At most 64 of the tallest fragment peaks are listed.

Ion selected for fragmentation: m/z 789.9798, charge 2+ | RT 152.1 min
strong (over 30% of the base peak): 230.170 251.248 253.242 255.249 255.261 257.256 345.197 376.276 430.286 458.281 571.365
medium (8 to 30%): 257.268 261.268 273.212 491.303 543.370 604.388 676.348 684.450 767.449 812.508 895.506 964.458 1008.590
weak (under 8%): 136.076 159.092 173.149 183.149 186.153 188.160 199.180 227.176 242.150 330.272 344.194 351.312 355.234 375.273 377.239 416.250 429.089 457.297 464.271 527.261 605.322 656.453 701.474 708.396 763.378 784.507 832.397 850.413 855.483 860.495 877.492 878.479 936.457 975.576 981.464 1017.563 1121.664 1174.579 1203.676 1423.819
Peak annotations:
ion	m/z
b1	345.20
whole tag	230.17
b2	458.28
b3	571.37
y1	376.28
a2	430.29
b4	684.45
b5	812.51
y2	491.30
y4	767.45
a3	543.37
y6	1008.59
y5	895.51
y3	604.39
b6	975.58
y5-NH3	878.48
a4	656.45
Y immonium	136.08
b8	1203.68
y5-H2O	877.49
IIQ internal	355.23
Suggested sequence: (tmt)-DIIIQYLDK(tmt) [confident]
PTMs: a TMT 6/10/11-plex tag on the N-terminus and a TMT 6/10/11-plex tag on K9; Molecular formula: C68[13C]8H125N13[15N]2O20; Monoisotopic mass: 1577.9434 Da; Share of listed intensity explained: 45%; Backbone bonds with an ion: 8 of 8; Measured neutral mass: 1577.945 Da; Stretches of unproven order: none

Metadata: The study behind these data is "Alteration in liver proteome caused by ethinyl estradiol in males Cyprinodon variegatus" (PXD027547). Origin (species): Cyprinodon variegatus. For digestion, trypsin was used. Instrument of acquisition: LTQ Orbitrap Elite.